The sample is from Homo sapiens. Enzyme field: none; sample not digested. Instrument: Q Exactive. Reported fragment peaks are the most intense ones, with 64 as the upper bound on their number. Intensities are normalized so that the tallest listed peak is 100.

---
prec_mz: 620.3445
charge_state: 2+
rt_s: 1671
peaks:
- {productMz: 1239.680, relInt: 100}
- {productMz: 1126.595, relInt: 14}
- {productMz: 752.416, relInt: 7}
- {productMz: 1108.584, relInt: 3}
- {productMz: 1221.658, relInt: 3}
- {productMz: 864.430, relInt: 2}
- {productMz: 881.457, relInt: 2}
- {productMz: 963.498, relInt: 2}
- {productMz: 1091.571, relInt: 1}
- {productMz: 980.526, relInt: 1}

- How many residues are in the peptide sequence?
  The peptide has 10 residues.

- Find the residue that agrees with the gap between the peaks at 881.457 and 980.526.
  The residue mass of valine (V) is 99.068, which matches the gap of 99.069.

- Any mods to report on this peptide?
  None to report.

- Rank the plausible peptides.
  LPRRNDEVQL
P(correct): 0.99

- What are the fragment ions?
  1239.680 = parent; 1126.595 = y9; 752.416 = b6; 1108.584 = b9; 864.430 = b7-NH3; 881.457 = b7; 963.498 = b8-NH3; 980.526 = b8

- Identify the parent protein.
  C2 domain-containing protein 3 (C2CD3, Q4AC94), residues 1585 to 1594.